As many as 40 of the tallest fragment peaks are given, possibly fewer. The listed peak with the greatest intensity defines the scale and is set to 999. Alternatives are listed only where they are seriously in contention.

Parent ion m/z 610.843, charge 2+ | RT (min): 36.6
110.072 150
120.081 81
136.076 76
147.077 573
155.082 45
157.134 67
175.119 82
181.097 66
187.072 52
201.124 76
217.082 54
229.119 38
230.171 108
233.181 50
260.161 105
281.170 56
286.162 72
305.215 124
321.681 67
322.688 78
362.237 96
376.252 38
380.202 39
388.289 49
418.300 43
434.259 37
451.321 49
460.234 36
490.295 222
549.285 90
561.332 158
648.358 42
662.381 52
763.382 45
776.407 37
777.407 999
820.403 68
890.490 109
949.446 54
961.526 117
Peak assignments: 147.077 [y1], 260.161 [y2], 362.237 [b1], 490.295 [b2], 561.332 [b3], 662.381 [b4], 777.407 [b5], 890.490 [b6], 961.526 [b7], 201.124 [DI-CO internal], 217.082 [TD internal], 229.119 [DI internal], 305.215 [cleaved tag]
Proposed sequence: [+304.2071]-GQATDIAIQ
How sure: very high, 99%
Not ruled out: none found
Molecular formula: C46[13C]7H90N12[15N]2O18; Calculated mass: 1219.6733 Da; Intensity explained: 62%; Backbone bonds with an ion: 8 of 8; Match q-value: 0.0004; Source protein: ATP-dependent Clp protease proteolytic subunit, mitochondrial (CLPP, Q16740); Protein positions: 186-194; Taxon: Homo sapiens; Precursor neutral mass: 1219.671 Da; Termini: one end was not made by the enzyme; Order not shown by the fragments: none

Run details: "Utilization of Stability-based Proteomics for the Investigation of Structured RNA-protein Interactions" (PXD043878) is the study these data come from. This sample is of Homo sapiens origin. Recorded for this sample: strain: LNCaP; material: nuclear lysate. The protease here was trypsin. Run on Orbitrap Exploris 480, fragmented with HCD.